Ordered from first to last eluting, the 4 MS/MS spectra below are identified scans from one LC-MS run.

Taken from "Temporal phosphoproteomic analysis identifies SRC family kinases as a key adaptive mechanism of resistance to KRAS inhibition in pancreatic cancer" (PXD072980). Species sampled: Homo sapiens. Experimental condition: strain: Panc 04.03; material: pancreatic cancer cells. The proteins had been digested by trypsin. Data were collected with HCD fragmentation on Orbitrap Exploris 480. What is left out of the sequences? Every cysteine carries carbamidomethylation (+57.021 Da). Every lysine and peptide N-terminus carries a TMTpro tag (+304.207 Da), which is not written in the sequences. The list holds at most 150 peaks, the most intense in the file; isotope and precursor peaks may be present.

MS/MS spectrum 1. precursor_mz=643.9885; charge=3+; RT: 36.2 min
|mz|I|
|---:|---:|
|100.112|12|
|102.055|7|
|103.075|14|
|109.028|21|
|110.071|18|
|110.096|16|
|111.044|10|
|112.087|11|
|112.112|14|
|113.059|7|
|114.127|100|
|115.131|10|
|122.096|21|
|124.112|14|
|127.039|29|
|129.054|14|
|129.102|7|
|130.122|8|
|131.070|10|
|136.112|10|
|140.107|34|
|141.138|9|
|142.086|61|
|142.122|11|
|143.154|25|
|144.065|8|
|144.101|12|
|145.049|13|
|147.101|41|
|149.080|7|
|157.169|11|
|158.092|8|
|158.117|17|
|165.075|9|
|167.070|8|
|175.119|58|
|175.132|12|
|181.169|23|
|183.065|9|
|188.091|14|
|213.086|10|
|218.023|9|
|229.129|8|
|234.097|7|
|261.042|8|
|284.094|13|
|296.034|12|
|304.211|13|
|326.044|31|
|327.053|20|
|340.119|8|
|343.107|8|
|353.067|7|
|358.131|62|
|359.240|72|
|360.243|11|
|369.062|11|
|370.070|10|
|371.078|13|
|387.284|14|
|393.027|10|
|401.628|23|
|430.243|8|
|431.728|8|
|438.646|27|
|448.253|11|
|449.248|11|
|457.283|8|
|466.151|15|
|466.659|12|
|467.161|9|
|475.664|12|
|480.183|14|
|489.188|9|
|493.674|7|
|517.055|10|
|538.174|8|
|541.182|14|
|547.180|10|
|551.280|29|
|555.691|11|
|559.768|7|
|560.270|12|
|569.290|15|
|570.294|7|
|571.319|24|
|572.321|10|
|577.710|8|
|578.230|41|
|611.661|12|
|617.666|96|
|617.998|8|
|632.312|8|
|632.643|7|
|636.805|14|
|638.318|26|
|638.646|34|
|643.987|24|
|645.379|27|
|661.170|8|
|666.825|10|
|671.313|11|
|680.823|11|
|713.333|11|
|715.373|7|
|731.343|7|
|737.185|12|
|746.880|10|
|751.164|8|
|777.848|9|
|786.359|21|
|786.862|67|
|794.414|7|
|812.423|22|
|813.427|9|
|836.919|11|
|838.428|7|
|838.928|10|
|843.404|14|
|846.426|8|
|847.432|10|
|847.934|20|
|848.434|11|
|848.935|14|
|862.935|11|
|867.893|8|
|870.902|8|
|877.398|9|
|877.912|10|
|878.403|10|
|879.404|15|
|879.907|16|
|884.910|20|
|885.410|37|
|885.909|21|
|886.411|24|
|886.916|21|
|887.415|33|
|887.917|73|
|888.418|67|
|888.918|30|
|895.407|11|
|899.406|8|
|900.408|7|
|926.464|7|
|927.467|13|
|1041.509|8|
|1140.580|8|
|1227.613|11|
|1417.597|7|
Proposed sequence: Y(+79.97)RSVNGGPGSPDLAR 90%
Backbone bonds with an ion: 7 of 14
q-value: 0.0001
Order taken from the database: Y1-N5, P11-D12, L13-A14
Peak labels:
112.087 → imm(R-NH3)
158.092 → y1-NH3
175.119 → y1
229.129 → y2-NH3
359.240 → y3
360.243 → y3 iso1
559.768 → b7 2+
571.319 → y5
572.321 → y5 iso1
636.805 → b9 2+
638.318 → parent-NH3 3+
643.987 → parent 3+
671.313 → b10-H2O 2+
715.373 → y7
777.848 → b12-NH3 2+
786.359 → b12 2+
794.414 → y8-H2O
812.423 → y8
813.427 → y8 iso1
926.464 → y10

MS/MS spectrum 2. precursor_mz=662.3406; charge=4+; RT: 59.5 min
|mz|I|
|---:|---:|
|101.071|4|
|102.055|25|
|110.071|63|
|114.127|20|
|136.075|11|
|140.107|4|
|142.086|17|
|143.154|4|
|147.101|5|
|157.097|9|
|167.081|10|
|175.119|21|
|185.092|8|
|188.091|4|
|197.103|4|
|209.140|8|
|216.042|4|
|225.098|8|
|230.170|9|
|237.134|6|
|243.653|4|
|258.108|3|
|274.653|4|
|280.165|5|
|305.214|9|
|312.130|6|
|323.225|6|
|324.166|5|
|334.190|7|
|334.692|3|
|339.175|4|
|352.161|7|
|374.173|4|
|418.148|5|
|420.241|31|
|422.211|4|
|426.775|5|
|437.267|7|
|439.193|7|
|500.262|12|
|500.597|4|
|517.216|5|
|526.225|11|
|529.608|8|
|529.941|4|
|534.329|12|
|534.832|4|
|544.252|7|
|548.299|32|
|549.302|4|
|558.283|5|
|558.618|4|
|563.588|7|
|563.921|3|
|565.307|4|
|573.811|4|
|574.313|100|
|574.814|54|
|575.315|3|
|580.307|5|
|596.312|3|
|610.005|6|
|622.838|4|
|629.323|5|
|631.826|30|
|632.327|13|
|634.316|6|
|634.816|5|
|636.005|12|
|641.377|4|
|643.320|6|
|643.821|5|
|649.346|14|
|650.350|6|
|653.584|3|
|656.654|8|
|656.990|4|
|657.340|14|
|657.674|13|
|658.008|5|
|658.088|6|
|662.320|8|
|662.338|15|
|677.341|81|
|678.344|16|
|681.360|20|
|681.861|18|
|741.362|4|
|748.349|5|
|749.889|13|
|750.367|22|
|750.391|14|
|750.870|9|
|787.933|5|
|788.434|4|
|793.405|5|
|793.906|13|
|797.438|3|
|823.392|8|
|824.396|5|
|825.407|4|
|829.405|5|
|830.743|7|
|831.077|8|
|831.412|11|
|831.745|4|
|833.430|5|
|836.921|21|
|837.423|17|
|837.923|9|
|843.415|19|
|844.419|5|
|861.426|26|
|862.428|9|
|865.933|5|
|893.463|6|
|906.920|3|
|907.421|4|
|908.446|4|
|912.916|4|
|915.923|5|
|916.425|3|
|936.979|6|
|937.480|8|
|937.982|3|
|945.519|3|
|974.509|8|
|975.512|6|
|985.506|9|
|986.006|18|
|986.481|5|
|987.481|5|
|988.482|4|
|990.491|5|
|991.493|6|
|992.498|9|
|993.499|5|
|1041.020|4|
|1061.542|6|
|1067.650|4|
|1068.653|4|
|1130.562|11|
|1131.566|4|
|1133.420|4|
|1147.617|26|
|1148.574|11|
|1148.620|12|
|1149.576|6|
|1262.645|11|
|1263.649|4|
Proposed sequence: DQEPSLSSHVDPTKVY(+79.97)R 99%
Backbone bonds with an ion: 14 of 16
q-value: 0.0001
Order taken from the database: P12-K14
Peak labels:
101.071 → imm(Q)
102.055 → imm(E)
110.071 → imm(H)
136.075 → imm(Y)
157.097 → PS-CO internal
167.081 → PS-H2O internal
175.119 → y1
185.092 → PS internal
197.103 → SH-CO internal
209.140 → HV-CO internal
216.042 → imm(Y(ph))
225.098 → SH internal
237.134 → HV internal
258.108 → QE internal
305.214 → cleaved tag
312.130 → SSH internal
324.166 → SHV internal
352.161 → HVD internal
418.148 → y2
420.241 → b1
439.193 → SHVD internal
500.262 → y9 3+
500.597 → y9 3+ iso1
517.216 → y3
548.299 → b2
549.302 → b2 iso1
558.283 → y11 3+
558.618 → y11 3+ iso1
565.307 → y6-H2O 2+
574.313 → y6 2+
574.814 → y6 2+ iso1
575.315 → y6 2+ iso2
631.826 → y7 2+
632.327 → y7 2+ iso1
634.316 → b9-H2O 2+
634.816 → b9-H2O 2+ iso1
643.320 → b9 2+
643.821 → b9 2+ iso1
649.346 → a3
650.350 → a3 iso1
657.340 → y14 3+
657.674 → y14 3+ iso1
658.008 → y14 3+ iso2
658.088 → parent-NH3 4+
662.338 → parent 4+
677.341 → b3
678.344 → b3 iso1
681.360 → y8 2+
681.861 → y8 2+ iso1
741.362 → b11-H2O 2+
749.889 → y9 2+
750.367 → b11 2+
750.391 → y9 2+ iso1
750.870 → b11 2+ iso1
793.405 → y10 2+
833.430 → a5
836.921 → y11 2+
837.423 → y11 2+ iso1
837.923 → y11 2+ iso2
843.415 → b5-H2O
844.419 → b5-H2O iso1
861.426 → b5
862.428 → b5 iso1
893.463 → y12 2+
936.979 → y13 2+
937.480 → y13 2+ iso1
937.982 → y13 2+ iso2
974.509 → b6
975.512 → b6 iso1
985.506 → y14 2+
986.006 → y14 2+ iso1
1041.020 → y15-H2O 2+
1061.542 → b7
1130.562 → b8-H2O
1131.566 → b8-H2O iso1
1147.617 → y6
1148.574 → b8
1148.620 → y6 iso1
1149.576 → b8 iso1
1262.645 → y7
1263.649 → y7 iso1

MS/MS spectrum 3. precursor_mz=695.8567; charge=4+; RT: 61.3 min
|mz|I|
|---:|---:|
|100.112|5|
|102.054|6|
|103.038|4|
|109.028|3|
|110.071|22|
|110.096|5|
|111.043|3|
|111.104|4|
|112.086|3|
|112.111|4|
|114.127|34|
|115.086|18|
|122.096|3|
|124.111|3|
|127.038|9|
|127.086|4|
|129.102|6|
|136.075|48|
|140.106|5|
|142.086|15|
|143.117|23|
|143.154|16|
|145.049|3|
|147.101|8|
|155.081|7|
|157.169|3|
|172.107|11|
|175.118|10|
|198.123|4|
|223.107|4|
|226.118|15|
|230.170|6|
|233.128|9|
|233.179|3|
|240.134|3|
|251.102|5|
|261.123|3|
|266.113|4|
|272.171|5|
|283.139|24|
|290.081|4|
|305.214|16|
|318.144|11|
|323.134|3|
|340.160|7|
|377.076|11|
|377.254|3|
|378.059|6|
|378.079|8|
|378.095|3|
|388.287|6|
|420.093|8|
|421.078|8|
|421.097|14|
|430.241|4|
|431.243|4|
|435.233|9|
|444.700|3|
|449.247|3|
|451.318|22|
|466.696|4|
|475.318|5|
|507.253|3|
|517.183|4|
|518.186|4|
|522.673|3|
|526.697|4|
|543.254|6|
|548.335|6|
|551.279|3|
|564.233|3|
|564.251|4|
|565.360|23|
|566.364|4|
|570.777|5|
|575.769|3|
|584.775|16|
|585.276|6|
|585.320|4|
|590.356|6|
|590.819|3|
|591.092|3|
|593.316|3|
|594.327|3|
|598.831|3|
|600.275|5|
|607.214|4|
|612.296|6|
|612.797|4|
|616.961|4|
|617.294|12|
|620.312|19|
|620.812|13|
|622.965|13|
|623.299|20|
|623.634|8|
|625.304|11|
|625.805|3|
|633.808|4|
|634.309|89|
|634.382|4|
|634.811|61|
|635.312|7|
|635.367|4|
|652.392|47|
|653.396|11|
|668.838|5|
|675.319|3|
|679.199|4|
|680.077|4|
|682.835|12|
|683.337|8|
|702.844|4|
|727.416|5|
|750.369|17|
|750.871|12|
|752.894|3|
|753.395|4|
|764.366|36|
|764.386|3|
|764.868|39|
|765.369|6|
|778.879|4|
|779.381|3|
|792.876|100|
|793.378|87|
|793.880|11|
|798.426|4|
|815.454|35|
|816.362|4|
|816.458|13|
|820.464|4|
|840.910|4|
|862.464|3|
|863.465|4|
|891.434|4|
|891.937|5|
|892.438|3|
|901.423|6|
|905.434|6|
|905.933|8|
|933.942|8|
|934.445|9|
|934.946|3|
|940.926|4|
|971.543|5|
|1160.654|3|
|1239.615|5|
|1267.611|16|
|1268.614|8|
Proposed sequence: ERHPY(+79.97)TVPYGPQGVYSNK 99%
Backbone bonds with an ion: 13 of 17
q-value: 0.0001
Order taken from the database: E1-R2, P4-T6, P11-Q12
Peak labels:
102.054 → imm(E)
110.071 → imm(H)
112.086 → imm(R-NH3)
127.086 → GP-CO internal
136.075 → imm(Y)
155.081 → GP internal
198.123 → PQ-CO internal
223.107 → YS-CO internal
226.118 → PQ internal
233.128 → PY-CO internal
251.102 → YS internal
261.123 → PY internal
283.139 → GPQ internal
305.214 → cleaved tag
318.144 → PYG internal
340.160 → GPQG internal
449.247 → y5-NH3 2+
451.318 → y1
543.254 → PYGPQ internal
548.335 → y2-NH3
565.360 → y2
566.364 → y2 iso1
575.769 → b6-H2O 2+
584.775 → b6 2+
585.276 → b6 2+ iso1
590.356 → b2
598.831 → y8 2+
600.275 → PYGPQG internal
622.965 → b13 3+
623.299 → b13 3+ iso1
623.634 → b13 3+ iso2
625.304 → b7-H2O 2+
625.805 → b7-H2O 2+ iso1
634.309 → b7 2+
634.382 → y3-H2O
634.811 → b7 2+ iso1
635.312 → b7 2+ iso2
635.367 → y3-NH3
652.392 → y3
653.396 → y3 iso1
682.835 → b8 2+
683.337 → b8 2+ iso1
727.416 → b3
764.366 → b9 2+
764.868 → b9 2+ iso1
765.369 → b9 2+ iso2
792.876 → b10 2+
793.378 → b10 2+ iso1
793.880 → b10 2+ iso2
798.426 → y4-NH3
815.454 → y4
816.458 → y4 iso1
905.434 → b12 2+
905.933 → b12 2+ iso1
933.942 → b13 2+
934.445 → b13 2+ iso1
934.946 → b13 2+ iso2
971.543 → y6
1239.615 → a7
1267.611 → b7
1268.614 → b7 iso1

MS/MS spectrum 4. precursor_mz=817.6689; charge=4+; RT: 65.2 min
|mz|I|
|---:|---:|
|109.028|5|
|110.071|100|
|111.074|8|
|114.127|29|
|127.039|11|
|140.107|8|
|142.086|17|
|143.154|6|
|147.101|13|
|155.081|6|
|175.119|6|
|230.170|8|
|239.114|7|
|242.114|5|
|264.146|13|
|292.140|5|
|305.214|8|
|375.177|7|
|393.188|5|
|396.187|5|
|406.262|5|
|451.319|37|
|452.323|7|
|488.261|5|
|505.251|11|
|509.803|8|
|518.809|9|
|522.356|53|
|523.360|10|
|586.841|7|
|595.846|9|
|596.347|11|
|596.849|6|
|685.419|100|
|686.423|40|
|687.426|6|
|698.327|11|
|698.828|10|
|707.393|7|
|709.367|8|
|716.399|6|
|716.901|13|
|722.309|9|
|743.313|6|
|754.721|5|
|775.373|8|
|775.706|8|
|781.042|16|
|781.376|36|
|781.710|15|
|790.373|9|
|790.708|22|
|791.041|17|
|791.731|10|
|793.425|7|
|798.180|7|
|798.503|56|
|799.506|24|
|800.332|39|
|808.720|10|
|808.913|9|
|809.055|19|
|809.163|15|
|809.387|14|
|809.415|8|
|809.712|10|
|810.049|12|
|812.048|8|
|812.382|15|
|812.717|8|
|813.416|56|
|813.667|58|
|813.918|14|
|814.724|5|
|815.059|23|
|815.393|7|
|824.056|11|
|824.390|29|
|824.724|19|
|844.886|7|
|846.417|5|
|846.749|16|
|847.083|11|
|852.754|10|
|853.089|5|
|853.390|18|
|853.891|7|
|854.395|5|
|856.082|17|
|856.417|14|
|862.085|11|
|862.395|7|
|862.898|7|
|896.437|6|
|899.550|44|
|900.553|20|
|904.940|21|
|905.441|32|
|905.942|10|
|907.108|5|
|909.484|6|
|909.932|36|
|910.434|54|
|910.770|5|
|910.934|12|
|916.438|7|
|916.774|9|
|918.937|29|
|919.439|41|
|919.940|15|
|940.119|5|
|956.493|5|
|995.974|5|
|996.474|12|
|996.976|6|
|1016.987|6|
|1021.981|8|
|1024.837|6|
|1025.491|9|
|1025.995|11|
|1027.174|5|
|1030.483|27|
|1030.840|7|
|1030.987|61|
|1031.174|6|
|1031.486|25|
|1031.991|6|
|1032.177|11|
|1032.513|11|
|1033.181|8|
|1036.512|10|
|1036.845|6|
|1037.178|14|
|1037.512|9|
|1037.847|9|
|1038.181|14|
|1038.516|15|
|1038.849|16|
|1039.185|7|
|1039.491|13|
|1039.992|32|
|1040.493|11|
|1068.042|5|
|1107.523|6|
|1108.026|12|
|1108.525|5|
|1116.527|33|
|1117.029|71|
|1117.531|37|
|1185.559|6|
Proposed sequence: TSSESIY(+79.97)SRPGSSIPGSPGHTIYAK 99%
Backbone bonds with an ion: 14 of 24
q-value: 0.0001
Order taken from the database: S2-E4, S5-I6, Y7-R9, P10-S13, P15-G16, P18-G19
Peak labels:
110.071 → imm(H)
111.074 → imm(H) iso1
155.081 → PG internal
239.114 → HT internal
242.114 → PGS internal
292.140 → PGH internal
305.214 → cleaved tag
393.188 → PGHT internal
396.187 → PGSPG internal
406.262 → b1
451.319 → y1
452.323 → y1 iso1
509.803 → y6-H2O 2+
518.809 → y6 2+
522.356 → y2
523.360 → y2 iso1
586.841 → y8-H2O 2+
595.846 → y8 2+
596.347 → y8 2+ iso1
596.849 → y8 2+ iso2
685.419 → y3
686.423 → y3 iso1
687.426 → y3 iso2
698.327 → b9 2+
698.828 → b9 2+ iso1
707.393 → y11-H2O 2+
709.367 → b4
716.399 → y11 2+
790.373 → b20 3+
790.708 → b20 3+ iso1
791.041 → b20 3+ iso2
798.503 → y4
799.506 → y4 iso1
813.416 → parent-NH3 4+
813.667 → parent-NH3 4+ iso1
813.918 → parent-NH3 4+ iso2
824.056 → b21 3+
824.390 → b21 3+ iso1
824.724 → b21 3+ iso2
853.390 → b13-H2O 2+
853.891 → b13-H2O 2+ iso1
854.395 → b13-H2O 2+ iso2
862.395 → b13 2+
862.898 → b13 2+ iso1
899.550 → y5
900.553 → y5 iso1
909.484 → b6
909.932 → b14-H2O 2+
910.434 → b14-H2O 2+ iso1
910.934 → b14-H2O 2+ iso2
918.937 → b14 2+
919.439 → b14 2+ iso1
919.940 → b14 2+ iso2
995.974 → b16 2+
996.474 → b16 2+ iso1
996.976 → b16 2+ iso2
1030.483 → b17-H2O 2+
1030.987 → b17-NH3 2+
1031.486 → b17-NH3 2+ iso1
1031.991 → b17-NH3 2+ iso2
1039.491 → b17 2+
1107.523 → b19-H2O 2+
1108.026 → b19-H2O 2+ iso1
1108.525 → b19-H2O 2+ iso2
1116.527 → b19 2+
1117.029 → b19 2+ iso1
1117.531 → b19 2+ iso2